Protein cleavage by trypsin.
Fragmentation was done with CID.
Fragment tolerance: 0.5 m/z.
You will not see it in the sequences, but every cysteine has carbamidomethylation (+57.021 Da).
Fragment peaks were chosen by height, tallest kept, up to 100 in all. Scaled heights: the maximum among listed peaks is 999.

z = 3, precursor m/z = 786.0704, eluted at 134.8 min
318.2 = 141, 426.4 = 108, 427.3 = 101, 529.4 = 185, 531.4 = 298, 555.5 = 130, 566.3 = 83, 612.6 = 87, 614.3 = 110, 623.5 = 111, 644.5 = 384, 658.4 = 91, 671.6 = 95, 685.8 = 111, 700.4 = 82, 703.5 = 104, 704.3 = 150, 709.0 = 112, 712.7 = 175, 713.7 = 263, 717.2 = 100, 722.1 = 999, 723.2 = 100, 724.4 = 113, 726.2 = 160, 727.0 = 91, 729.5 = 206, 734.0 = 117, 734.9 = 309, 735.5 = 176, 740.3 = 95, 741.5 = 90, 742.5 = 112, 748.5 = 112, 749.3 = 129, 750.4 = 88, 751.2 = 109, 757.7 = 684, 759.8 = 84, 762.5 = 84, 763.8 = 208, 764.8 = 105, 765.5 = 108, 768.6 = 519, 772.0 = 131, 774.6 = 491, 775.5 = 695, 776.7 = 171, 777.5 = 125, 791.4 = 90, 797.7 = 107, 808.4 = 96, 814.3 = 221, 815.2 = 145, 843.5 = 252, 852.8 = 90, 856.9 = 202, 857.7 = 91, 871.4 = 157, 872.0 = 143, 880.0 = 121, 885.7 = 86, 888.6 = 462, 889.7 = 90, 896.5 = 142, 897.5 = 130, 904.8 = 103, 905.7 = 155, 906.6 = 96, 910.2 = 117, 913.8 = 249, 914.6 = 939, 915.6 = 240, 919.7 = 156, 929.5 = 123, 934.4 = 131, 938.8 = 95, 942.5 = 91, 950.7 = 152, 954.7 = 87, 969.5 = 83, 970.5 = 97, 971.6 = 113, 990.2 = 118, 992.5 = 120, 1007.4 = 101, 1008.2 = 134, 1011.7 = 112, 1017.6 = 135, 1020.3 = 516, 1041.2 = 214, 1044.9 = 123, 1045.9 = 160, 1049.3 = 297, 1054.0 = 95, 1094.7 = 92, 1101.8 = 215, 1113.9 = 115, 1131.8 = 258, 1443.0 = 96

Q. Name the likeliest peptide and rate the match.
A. VDQGESLNAPTLNEIMLNVYK(+8) (0.99)

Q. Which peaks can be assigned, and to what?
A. 722.1 = y12++; 914.6 = b9 or y16++; 775.5 = y6; 757.7 = y13++; 1020.3 = b19++; 888.6 = y7; 644.5 = y5; 734.9 = b14++; 531.4 = y4; 1131.8 = y9; 843.5 = b8; 913.8 = b17++; 1101.8 = b20++; 729.5 = b7; 529.4 = b5; 871.4 = y15++; 896.5 = b9-H2O; 1017.6 = y8; 1443.0 = y12; 1094.7 = b11-H2O; 889.7 = y7 isotope

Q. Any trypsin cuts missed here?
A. Zero missed sites.

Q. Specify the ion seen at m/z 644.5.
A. m/z 644.5 is identified as y5, representing the last 5 residues (LNVYK), charge 1+.